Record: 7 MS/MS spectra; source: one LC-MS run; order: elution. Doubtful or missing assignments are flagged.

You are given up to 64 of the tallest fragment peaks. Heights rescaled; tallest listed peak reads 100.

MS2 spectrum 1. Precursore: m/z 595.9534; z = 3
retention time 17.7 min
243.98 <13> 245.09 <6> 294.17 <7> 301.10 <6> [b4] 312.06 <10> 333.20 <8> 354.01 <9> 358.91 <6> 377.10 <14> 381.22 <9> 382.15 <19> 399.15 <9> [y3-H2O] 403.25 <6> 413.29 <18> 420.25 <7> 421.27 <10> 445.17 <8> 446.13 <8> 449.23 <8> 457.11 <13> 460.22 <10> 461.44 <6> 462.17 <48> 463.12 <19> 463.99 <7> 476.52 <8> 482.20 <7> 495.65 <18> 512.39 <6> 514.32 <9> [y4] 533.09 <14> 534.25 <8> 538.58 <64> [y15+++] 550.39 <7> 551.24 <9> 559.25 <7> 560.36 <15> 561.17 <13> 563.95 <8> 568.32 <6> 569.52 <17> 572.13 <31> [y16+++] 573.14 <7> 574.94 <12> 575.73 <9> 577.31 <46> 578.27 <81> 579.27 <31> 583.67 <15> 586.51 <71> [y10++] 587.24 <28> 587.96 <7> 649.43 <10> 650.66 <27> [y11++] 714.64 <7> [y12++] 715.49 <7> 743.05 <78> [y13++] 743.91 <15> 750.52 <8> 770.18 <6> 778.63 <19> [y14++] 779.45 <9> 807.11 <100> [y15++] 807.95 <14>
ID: ATGAGQQDQAEVDPNKR at M+1 - 0.15 / ATGAGQQ(+0.98)DQAEVDPNKR - 0.10 / ATGAGQQDQ(+0.98)AEVDPNKR - 0.10 / ATGAGQ(+0.98)QDQAEVDPNKR - 0.05 / another sequence or form - 0.60

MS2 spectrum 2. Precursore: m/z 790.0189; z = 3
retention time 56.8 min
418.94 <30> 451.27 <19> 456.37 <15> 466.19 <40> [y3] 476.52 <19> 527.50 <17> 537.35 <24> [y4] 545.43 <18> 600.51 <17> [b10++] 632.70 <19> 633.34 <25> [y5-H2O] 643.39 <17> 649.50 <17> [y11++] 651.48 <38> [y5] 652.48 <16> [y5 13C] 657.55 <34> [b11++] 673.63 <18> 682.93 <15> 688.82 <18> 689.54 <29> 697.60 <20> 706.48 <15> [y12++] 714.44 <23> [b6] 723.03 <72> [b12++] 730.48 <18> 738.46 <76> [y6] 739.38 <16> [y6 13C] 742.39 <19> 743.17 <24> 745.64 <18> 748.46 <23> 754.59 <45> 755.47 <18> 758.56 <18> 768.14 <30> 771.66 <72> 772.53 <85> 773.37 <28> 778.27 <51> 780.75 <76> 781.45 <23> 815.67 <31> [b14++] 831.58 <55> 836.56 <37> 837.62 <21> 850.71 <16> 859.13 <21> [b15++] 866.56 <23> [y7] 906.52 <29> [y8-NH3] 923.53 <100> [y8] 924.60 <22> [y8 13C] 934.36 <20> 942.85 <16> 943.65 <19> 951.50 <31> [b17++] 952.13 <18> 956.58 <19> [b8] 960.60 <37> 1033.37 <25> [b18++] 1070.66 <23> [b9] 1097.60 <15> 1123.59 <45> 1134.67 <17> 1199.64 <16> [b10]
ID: GIQYHDELNENMGQSNAYQR at M+1 - 0.95
Theoretical neutral mass: 2366.0346 Da
Bonds covered: 12 of 19
Organism: Bacillus subtilis

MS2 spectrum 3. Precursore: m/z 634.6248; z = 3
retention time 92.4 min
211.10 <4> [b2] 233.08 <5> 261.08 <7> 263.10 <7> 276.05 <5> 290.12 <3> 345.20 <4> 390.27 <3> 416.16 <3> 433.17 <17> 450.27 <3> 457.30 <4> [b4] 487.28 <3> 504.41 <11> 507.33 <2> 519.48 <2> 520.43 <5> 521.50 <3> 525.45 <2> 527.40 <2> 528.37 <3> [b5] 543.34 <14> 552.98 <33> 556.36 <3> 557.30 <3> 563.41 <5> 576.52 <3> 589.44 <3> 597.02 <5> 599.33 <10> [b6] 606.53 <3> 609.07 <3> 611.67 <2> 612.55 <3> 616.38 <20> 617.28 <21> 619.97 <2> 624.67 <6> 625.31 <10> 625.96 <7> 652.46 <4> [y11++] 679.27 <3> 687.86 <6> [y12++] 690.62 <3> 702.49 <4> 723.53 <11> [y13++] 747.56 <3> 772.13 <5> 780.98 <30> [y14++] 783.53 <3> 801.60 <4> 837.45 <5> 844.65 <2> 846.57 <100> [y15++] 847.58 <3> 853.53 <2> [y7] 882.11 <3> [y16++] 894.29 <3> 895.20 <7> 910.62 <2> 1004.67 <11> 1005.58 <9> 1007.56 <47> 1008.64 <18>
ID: (+26.02)-LAMDAASSEFYNKEDGK - 0.80 / another sequence or form - 0.20

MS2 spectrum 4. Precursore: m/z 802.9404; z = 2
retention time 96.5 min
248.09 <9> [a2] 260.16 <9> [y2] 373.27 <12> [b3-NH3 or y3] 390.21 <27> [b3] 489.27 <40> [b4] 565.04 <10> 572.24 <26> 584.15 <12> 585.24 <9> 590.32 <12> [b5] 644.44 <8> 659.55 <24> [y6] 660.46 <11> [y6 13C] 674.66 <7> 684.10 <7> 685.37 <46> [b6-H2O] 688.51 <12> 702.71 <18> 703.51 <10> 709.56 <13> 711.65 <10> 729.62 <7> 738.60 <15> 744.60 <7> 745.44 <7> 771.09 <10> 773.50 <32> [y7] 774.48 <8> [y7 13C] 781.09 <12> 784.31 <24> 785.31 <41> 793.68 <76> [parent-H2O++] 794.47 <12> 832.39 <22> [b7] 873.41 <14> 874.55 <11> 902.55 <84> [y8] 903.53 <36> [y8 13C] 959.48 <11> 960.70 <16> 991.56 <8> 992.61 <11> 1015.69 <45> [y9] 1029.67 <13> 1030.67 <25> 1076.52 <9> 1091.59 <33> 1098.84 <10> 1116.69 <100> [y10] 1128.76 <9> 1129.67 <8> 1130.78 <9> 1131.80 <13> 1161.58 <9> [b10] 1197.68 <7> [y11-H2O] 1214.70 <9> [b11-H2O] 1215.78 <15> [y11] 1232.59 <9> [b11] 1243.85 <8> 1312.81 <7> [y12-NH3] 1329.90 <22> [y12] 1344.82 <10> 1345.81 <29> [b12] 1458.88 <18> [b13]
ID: (+57.02)-AFNVTLENNTALLK - 0.90
Theoretical neutral mass: 1603.8570 Da
Bonds covered: 11 of 13
Organism: Bacillus subtilis

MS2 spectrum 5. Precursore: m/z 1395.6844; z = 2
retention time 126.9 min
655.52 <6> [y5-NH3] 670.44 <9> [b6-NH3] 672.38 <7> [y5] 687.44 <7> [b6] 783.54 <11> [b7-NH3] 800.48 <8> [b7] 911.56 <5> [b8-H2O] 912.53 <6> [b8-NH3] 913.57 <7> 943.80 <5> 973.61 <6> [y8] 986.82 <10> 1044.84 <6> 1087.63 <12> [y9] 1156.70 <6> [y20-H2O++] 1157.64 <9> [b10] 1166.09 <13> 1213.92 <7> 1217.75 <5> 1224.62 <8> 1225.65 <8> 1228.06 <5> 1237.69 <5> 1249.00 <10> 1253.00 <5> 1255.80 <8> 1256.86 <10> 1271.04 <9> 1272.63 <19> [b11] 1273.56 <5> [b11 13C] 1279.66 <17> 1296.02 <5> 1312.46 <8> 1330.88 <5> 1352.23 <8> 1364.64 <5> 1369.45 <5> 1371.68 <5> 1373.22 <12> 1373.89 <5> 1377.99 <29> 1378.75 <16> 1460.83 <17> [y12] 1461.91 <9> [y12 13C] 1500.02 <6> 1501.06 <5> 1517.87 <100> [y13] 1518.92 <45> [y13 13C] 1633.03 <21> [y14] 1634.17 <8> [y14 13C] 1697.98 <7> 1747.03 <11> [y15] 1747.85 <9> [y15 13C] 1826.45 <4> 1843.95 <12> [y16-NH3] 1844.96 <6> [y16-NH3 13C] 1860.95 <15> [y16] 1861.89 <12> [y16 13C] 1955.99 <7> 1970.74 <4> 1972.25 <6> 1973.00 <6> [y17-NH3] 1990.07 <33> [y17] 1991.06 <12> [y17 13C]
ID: TMLNNIIENNDGPFENSTIQHIFK at M+1 - 0.35 / TMLNNIIEN(+0.98)NDGPFENSTIQHIFK - 0.25 / TMLNNIIENN(+0.98)DGPFENSTIQHIFK - 0.20 / TMLNNIIENNDGPFEN(+0.98)STIQHIFK - 0.05
Organism: Bacillus subtilis

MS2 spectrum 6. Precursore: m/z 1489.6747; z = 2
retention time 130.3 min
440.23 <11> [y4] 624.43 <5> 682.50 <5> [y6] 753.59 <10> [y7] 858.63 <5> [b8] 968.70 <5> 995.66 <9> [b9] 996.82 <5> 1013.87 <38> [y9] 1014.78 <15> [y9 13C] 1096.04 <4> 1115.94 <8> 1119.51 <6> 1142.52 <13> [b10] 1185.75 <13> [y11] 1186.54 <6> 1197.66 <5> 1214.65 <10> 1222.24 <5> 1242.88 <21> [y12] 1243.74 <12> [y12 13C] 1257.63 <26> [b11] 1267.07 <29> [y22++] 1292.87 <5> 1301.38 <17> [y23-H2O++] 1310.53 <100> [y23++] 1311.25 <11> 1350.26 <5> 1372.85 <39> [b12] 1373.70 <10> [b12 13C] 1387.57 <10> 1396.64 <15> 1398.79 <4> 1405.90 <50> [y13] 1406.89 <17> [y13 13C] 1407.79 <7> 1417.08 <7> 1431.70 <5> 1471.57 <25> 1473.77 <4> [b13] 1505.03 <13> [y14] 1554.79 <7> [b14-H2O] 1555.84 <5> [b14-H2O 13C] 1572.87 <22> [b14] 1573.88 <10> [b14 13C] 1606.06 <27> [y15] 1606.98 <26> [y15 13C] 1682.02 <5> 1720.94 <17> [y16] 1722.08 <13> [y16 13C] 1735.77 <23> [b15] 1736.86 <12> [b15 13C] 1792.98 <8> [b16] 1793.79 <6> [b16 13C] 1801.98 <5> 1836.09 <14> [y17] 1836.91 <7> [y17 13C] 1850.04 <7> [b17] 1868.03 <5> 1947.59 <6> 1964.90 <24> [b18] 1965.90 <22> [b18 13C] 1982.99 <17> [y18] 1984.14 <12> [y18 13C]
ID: GEGDSPWEHFDDTVYGGDFLANQPPVK at M+1 - 0.99
Theoretical neutral mass: 2976.3202 Da
Bonds covered: 16 of 26
Organism: Bacillus subtilis

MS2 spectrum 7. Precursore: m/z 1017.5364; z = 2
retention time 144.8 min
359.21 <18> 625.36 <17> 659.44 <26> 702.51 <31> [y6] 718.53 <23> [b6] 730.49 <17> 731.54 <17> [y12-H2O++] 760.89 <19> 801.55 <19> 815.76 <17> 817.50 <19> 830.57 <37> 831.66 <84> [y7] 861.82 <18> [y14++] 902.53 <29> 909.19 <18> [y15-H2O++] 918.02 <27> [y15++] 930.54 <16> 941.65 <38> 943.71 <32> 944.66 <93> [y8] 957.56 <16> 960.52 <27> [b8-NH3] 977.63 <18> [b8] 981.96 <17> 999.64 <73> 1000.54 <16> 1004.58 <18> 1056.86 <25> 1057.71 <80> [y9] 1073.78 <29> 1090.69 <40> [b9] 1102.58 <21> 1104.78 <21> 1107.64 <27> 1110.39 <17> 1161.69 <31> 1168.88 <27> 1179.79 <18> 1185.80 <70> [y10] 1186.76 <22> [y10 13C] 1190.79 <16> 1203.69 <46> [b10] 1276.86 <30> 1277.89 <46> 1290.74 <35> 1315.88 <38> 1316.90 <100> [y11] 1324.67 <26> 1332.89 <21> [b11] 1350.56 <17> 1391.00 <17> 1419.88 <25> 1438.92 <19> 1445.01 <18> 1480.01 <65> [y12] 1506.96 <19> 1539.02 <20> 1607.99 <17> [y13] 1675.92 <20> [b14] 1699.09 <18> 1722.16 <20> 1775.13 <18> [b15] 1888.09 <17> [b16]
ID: AQLNQYMQLIEN(+0.98)DIVLK - 0.95
Theoretical neutral mass: 2033.0503 Da
Bonds covered: 13 of 16
Organism: Bacillus subtilis

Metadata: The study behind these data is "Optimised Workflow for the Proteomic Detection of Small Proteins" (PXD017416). The sample originates from Bacillus subtilis subsp. subtilis str. 168. Experimental condition: strain: 168 trp+; material: cells; extract: trypsin digest; method: LTQ Orbitrap Elite, CID. For digestion, trypsin was used. Fragmented using CID. Fragments were measured at unit resolution, so match them within 0.5 m/z.